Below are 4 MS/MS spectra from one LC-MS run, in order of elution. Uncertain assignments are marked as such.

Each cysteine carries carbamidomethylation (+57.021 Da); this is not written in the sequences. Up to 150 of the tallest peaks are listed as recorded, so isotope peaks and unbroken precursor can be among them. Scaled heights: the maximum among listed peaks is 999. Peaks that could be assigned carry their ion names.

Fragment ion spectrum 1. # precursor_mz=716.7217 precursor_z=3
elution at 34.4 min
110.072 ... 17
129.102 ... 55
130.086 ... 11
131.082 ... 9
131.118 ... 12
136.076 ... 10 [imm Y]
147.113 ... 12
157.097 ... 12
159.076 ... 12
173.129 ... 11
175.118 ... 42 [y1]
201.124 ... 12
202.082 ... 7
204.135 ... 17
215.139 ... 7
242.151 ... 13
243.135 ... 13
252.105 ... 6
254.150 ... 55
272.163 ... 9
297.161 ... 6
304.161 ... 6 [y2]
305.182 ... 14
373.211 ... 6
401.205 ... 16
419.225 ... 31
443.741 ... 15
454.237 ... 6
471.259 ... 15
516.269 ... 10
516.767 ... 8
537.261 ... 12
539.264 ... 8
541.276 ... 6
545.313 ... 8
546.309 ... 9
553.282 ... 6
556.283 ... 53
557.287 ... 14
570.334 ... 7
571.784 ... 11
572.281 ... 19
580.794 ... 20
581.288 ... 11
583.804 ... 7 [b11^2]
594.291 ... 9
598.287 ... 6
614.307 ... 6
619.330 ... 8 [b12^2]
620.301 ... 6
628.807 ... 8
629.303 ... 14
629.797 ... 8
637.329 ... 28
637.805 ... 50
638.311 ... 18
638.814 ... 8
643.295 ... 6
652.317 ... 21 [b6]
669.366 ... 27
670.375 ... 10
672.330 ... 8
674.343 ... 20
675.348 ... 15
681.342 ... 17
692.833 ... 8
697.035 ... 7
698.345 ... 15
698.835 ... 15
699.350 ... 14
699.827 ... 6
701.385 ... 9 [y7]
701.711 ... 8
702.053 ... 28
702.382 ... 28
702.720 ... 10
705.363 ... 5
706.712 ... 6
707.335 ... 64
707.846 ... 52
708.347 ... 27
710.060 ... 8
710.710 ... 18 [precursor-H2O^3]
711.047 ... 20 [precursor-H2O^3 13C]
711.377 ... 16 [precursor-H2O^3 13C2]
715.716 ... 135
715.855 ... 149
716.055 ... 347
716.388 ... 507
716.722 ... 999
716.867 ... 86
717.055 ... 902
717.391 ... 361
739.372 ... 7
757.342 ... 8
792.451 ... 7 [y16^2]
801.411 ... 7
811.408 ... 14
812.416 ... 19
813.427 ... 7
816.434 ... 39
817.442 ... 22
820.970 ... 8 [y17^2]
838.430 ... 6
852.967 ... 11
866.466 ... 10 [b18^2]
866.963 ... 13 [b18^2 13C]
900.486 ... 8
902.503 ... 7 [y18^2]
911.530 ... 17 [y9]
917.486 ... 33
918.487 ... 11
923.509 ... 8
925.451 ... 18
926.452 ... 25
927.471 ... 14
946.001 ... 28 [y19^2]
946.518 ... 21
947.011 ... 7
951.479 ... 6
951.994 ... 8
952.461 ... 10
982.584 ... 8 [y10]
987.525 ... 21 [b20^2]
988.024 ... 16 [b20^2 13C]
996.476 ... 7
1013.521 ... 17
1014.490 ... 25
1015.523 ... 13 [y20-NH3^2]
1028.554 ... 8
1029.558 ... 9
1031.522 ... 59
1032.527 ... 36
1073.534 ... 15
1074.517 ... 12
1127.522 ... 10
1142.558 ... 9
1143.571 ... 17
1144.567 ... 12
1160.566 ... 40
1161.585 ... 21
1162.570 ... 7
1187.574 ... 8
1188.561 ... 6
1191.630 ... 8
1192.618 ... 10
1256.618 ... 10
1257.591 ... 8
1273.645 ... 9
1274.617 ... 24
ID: TRSYGSTASVRAPLGAGVIER
Match confidence: 90%
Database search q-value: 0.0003
Stretches of unproven order: T1-R2, T7-R11, P13-L14, G15-V18

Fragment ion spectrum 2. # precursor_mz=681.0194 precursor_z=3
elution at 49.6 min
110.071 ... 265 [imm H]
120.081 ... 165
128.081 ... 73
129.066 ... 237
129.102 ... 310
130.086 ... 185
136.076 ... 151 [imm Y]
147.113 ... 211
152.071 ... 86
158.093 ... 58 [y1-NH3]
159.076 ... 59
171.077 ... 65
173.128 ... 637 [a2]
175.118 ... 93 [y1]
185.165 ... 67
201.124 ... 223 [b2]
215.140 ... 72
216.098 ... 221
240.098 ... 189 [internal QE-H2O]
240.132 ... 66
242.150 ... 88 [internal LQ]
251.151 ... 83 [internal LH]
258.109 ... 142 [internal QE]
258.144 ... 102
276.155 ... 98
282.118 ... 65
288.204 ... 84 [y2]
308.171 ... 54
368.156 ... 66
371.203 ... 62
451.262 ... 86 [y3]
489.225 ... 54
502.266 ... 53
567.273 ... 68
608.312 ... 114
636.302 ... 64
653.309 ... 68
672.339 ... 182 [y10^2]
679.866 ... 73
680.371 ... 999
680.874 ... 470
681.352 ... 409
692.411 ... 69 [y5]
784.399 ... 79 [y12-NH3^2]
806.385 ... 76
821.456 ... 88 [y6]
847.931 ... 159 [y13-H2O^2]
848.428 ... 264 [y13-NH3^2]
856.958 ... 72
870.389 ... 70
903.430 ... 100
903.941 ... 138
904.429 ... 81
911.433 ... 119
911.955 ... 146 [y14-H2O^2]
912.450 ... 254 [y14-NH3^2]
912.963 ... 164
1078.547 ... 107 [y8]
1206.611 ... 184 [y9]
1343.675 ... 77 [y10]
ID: SLQQQLHQEQEQLYLR
Match confidence: 99%
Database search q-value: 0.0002
Stretches of unproven order: S1-L2, Q3-L6, E9-Q10, Q12-L13

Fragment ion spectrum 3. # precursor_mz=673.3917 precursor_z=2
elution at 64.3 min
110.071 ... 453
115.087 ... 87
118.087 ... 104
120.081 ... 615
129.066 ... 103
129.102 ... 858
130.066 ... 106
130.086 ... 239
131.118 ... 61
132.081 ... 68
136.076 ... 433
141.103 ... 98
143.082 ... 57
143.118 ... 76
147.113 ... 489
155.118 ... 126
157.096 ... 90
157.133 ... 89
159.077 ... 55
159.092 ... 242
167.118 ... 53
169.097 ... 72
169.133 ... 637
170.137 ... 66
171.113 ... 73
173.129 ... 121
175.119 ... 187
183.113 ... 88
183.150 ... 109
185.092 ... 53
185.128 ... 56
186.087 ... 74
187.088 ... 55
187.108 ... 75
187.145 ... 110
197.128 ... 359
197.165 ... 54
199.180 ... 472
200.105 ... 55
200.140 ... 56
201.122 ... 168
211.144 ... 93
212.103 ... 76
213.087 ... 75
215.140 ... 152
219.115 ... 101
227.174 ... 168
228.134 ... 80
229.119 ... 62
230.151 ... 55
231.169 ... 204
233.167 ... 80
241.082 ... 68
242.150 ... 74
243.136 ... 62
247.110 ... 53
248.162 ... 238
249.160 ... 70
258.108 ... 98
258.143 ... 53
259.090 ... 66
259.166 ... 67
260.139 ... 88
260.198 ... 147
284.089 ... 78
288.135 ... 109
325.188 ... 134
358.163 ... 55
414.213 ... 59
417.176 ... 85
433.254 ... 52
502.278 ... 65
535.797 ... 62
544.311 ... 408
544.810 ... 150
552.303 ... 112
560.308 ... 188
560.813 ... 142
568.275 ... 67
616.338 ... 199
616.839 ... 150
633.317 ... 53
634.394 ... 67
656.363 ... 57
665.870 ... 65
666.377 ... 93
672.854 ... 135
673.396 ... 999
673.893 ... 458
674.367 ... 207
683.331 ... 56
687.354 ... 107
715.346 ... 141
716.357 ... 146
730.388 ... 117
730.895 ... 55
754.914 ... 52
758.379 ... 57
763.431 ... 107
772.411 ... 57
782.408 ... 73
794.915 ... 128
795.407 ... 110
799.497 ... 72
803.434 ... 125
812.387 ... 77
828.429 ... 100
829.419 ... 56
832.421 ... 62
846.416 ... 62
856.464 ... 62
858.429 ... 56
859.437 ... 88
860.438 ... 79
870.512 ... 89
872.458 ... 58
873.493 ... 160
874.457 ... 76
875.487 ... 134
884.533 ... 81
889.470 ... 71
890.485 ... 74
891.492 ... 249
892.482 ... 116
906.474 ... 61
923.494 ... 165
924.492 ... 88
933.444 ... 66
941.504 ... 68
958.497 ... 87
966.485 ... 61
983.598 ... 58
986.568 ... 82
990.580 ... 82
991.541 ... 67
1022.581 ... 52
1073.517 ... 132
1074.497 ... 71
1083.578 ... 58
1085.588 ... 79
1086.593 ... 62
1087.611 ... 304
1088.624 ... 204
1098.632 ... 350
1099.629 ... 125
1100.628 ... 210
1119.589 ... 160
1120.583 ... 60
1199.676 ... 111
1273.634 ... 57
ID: unknown

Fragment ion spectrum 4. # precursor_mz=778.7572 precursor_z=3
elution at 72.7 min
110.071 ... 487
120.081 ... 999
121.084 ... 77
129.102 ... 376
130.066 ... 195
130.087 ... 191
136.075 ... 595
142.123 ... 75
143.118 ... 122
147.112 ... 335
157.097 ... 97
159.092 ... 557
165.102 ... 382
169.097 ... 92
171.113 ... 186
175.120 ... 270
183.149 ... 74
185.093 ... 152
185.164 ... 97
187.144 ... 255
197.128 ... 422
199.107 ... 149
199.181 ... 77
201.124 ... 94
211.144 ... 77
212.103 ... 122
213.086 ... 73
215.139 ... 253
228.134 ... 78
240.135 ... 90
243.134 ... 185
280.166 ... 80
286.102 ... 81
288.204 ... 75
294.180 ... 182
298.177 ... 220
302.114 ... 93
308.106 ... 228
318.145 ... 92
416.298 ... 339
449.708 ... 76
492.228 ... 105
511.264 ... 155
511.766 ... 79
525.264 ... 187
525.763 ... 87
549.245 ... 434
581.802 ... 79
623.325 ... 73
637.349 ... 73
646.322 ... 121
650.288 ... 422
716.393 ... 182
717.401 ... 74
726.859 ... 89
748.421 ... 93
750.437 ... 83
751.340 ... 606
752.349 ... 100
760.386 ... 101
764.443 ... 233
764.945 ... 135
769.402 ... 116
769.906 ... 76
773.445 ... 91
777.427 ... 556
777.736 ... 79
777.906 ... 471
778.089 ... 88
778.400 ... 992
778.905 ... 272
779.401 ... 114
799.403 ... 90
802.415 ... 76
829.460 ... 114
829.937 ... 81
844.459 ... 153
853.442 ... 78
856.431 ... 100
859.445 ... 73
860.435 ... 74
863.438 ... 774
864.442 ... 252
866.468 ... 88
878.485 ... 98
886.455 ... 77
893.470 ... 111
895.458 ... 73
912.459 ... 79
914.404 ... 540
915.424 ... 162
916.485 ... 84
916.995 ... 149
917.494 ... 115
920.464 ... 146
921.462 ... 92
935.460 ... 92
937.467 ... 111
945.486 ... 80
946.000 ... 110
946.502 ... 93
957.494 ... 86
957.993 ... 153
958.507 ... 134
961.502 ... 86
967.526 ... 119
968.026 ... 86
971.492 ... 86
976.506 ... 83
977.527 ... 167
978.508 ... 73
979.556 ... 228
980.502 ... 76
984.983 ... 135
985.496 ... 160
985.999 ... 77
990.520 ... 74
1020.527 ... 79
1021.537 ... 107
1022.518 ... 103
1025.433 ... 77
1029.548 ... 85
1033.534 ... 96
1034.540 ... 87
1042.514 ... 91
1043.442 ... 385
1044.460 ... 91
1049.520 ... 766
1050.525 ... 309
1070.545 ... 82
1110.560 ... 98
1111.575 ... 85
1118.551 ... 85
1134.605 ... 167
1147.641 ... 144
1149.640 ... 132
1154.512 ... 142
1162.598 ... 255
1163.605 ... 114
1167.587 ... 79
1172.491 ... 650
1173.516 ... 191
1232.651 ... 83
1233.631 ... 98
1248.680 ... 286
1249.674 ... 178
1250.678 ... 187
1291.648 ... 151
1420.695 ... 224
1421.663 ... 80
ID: unknown

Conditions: Species listed for the study: Homo sapiens and Mus musculus. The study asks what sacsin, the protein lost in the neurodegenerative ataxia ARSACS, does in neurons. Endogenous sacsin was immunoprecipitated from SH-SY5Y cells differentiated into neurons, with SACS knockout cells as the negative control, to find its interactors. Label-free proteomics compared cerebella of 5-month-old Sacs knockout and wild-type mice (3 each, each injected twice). Experimental condition: strain: C57BL/6; material: cerebellum; genotype: wild type; extract: whole tissue lysate (8 M urea); method: Orbitrap Exploris 480. Digestion was done with trypsin. The peptide ions were fragmented by HCD.